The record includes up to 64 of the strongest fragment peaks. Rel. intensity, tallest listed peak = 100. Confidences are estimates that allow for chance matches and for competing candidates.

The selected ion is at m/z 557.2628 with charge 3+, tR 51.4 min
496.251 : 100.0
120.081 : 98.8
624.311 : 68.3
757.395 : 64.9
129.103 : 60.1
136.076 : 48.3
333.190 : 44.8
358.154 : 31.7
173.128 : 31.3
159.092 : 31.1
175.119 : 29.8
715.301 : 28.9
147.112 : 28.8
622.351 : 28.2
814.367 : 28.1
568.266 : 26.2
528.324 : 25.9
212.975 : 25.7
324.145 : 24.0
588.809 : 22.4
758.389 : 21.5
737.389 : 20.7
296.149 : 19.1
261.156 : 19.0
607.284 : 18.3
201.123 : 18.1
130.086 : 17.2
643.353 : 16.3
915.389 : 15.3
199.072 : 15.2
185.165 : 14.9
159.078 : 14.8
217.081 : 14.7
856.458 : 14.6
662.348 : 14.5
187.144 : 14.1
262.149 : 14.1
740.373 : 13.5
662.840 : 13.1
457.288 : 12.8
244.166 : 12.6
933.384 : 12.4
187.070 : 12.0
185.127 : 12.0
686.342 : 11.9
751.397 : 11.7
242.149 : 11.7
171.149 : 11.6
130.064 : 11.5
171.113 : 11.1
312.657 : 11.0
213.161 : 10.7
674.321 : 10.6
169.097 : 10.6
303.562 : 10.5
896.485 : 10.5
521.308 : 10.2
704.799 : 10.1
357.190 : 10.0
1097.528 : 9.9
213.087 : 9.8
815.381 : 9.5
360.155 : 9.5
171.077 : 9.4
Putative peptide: LGWSEGSSELQYASR [high]
Chemical formula: C72H108N20O26
Bonds covered: 9 of 14
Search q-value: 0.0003
From protein: Acyl-coenzyme A oxidase (ACOX2, A0AAA9TCA5)
Location: 95-109
Order taken from the database: L1-G2, S4-E5, G6-E9
Ion assignments:
175.12: y1
262.15: y2
333.19: y3
496.25: y4
624.31: y5
312.66: y5++
737.39: y6
1097.53: y10
171.11: b2
357.19: b3
933.38: b9
607.28: y5-NH3
915.39: b9-H2O
136.08: immonium Y
159.09: immonium W
Another precursor seems to contribute: HWPFM[Oxidation]VVNDAGRPK (3+), giving y1 147.11, y2 244.17, b2 324.15, y4 457.29, y5 528.32, b4 568.27, y6 643.35, b5 715.30, y7 757.40, b6 814.37, y8 856.46

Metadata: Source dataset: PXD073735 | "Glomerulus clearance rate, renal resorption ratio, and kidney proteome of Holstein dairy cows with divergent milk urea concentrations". The sample comes from Bos taurus. Sample details: strain: German Holstein; material: kidney cortex and medulla; medium: total mixed ration, 15% crude protein. Protein digestion was performed with trypsin. Source instrument: Q Exactive HF.